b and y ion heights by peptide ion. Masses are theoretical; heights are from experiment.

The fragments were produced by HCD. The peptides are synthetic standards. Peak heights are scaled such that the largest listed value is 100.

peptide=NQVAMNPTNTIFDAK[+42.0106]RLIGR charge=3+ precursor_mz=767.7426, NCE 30
175.119 2 y1
243.109 42 b2
342.177 23 b3
413.214 9 b4
544.255 1 b5
559.327 2 y9++
773.939 3 y13++
822.465 57 y14++
855.552 9 y7
879.487 38 y15++
945.007 44 y16++
980.525 100 y17++
1030.059 67 y18++
1035.544 2 b18++

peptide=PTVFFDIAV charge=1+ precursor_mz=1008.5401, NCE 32
199.108 18 b2
298.176 100 b3
445.245 54 b4
592.313 23 b5
707.340 39 b6
820.424 11 b7

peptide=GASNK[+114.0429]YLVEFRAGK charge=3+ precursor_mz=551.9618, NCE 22
129.066 14 b2
216.098 6 b3
289.674 5 y5++
354.195 8 y6++
368.175 3 b6++
403.730 19 y7++
424.717 6 b7++
460.272 13 y8++
474.251 5 b8++
541.803 13 y9++
572.279 9 b5
578.341 13 y5
662.872 13 y10++
690.357 4 b11++
707.383 38 y6
719.894 27 y11++
735.342 11 b6
754.386 13 b13++
763.410 100 y12++
806.452 26 y7
848.426 19 b7
919.536 7 y8
947.495 4 b8

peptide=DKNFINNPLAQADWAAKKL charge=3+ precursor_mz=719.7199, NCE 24
132.102 8 y1
244.129 52 b2
260.197 32 y2
358.172 20 b3
358.726 28 y6++
388.292 12 y3
416.240 4 y7++
423.709 32 b7++
451.758 12 y8++
459.329 16 y4
472.235 28 b8++
505.241 20 b4
515.788 12 y9++
528.777 12 b9++
530.366 16 y5
551.306 16 y10++
564.296 12 b10++
618.325 20 b5
628.325 8 b11++
656.375 44 y12++
663.844 8 b12++
713.396 24 y13++
716.445 28 y6
721.357 8 b13++
732.367 8 b6
770.418 48 y14++
814.397 4 b14++
826.960 48 y15++
831.472 28 y7
846.410 40 b7
900.494 52 y16++
902.509 32 y8
949.481 8 b17++
957.515 100 y17++
1013.529 16 b18++
1030.568 32 y9
1056.547 12 b9
1101.605 52 y10
1127.584 12 b10
1214.689 4 y11
1311.742 8 y12
1441.707 8 b13

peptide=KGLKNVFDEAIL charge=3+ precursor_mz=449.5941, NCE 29
132.102 100 y1
186.124 5 b2
245.186 6 y2
299.208 4 b3
320.711 2 b6++
394.245 2 b7++
427.303 3 b4
451.758 18 b8++
516.280 16 b9++
541.346 3 b5
551.798 27 b10++
608.340 3 b11++
640.414 10 b6
787.482 5 b7
902.509 5 b8
1031.552 5 b9
1102.589 34 b10

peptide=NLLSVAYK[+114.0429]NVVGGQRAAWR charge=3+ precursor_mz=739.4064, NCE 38
175.119 33 y1
228.134 42 b2
341.218 27 b3
361.198 3 y2
428.250 7 b4
451.241 3 y8++
500.775 7 y9++
503.272 9 y4
550.310 5 y10++
607.331 17 y11++
728.400 19 y12++
809.932 34 y13++
844.454 5 y7
845.450 81 y14++
894.984 33 y15++
901.475 9 y8
938.500 100 y16++
995.042 51 y17++
1000.544 7 y9
1213.655 5 y11

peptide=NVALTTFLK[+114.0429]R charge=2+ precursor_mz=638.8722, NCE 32
175.119 11 y1
214.119 63 b2
285.156 62 b3
398.240 7 b4
417.257 8 y2
499.287 3 b5
530.341 12 y3
581.851 2 y9++
677.409 22 y4
778.457 41 y5
879.505 100 y6
992.589 67 y7
1063.626 89 y8

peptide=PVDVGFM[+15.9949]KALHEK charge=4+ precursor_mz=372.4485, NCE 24
147.113 38 y1
197.128 18 b2
207.111 17 y3++
276.155 19 y2
291.493 5 y7+++
299.171 12 y5++
312.155 54 b3
340.516 4 y8+++
359.523 10 y9+++
363.219 13 y6++
392.546 8 y10+++
411.224 24 b4
413.214 22 y3
430.889 5 y11+++
436.737 46 y7++
463.911 7 y12+++
468.245 37 b5
481.244 5 b9++
510.271 27 y8++
526.298 13 y4
538.781 100 y9++
588.316 40 y10++
597.336 30 y5
615.314 9 b6
645.829 51 y11++
725.430 11 y6
1076.556 4 y9

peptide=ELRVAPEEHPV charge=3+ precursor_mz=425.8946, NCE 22
118.086 1 y1
215.139 13 y2
285.174 6 b5++
333.700 3 b6++
352.198 2 y3
354.172 100 y6++
389.690 4 y7++
399.235 2 b3
481.241 8 y4
498.303 5 b4
517.275 5 y9++
531.272 1 b9++
569.341 24 b5
573.817 2 y10++
610.283 14 y5
707.336 46 y6

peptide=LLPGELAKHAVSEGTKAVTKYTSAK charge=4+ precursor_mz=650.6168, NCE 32
147.113 67 y1
218.150 30 y2
227.175 100 b2
305.182 50 y3
399.721 10 y7++
406.230 50 y4
449.256 10 y8++
484.774 30 y9++
548.822 13 y10++
569.293 60 y5
593.320 23 y17+++
627.856 40 y12++
692.378 20 y13++
697.388 50 y6
735.894 73 y14++
740.406 20 y21+++
759.413 47 y22+++
785.428 40 y15++
791.764 97 y23+++
798.436 90 y7
820.946 63 y16++
889.476 47 y17++
897.504 53 y8
953.523 20 y18++
968.541 80 y9
989.042 20 y19++
1096.636 20 y10
1138.616 10 y22++

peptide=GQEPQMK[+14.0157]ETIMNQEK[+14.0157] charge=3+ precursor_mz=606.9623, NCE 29
161.128 2 y1
186.087 21 b2
315.130 5 b3
532.273 9 y4
574.803 3 y9++
640.323 4 y10++
663.313 11 y5
704.352 4 y11++
752.879 100 y12++
776.397 3 y6
813.392 3 b7
817.400 39 y13++
877.445 3 y7
942.435 1 b8
1006.487 3 y8

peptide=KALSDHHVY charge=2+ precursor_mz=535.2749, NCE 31
182.081 41 y1
200.139 11 b2
281.150 21 y2
313.223 9 b3
395.204 100 b7++
400.255 7 b4
418.208 21 y3
444.738 77 b8++
471.227 7 y8++
515.282 18 b5
555.267 21 y4
652.341 37 b6
757.326 14 y6
789.400 21 b7
870.410 20 y7
941.448 23 y8